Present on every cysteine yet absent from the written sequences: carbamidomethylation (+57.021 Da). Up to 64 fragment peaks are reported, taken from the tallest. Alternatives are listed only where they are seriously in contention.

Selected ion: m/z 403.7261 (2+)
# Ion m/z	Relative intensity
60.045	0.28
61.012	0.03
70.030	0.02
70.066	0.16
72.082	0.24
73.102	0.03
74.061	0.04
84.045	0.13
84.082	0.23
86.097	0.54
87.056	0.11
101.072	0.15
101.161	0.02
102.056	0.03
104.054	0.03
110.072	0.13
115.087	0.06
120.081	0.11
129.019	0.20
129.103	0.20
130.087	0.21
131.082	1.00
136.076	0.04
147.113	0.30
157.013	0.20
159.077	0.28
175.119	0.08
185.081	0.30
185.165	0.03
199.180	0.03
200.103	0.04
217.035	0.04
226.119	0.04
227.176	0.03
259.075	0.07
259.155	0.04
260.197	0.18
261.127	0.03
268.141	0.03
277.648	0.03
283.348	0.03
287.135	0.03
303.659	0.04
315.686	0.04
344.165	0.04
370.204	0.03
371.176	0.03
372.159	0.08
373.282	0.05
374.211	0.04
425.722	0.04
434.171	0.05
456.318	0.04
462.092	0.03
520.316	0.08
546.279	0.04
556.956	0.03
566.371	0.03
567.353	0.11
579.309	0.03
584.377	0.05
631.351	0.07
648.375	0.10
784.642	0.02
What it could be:
1. SAQM(+15.99)ILK	0.99
Modifications: oxidation on M4
Formula: C34H63N9O11S
Monoisotopic mass: 805.4368 Da
Precursor error: +1.1 ppm
Matched intensity: 61%
Bond coverage: 5 of 6
Protein match: Acyl-coenzyme A oxidase (acox1, A0A8C4HZJ5)
Protein positions: 73-79
Species: Dicentrarchus labrax
Stretches of unproven order: S1-A2
Marked peaks: 60.045 a1+, 84.045 Q-NH3 immonium, 84.082 K-NH3 immonium, 86.097 L/I immonium, 101.072 Q immonium, 104.054 M immonium, 129.103 y1-H2O+, 130.087 y1-NH3+, 131.082 a2+, 147.113 y1+, 159.077 b2+, 199.180 internal-IL-CO, 200.103 internal-AQ, 227.176 internal-IL, 260.197 y2+, 261.127 internal-M(+15.99)I, 287.135 b3+, 373.282 y3+, 374.211 internal-M(+15.99)IL, 434.171 b4+, 456.318 y4-CH4SO+, 520.316 y4+, 584.377 y5-CH4SO+, 631.351 y5-NH3+, 648.375 y5+

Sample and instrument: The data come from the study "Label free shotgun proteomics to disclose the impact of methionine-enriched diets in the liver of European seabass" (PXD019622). The origin of the sample is Dicentrarchus labrax. Sample details: material: liver; time: 85 days of feeding. Peptides were generated by digestion with trypsin. Tandem mass spectra were obtained on Q Exactive.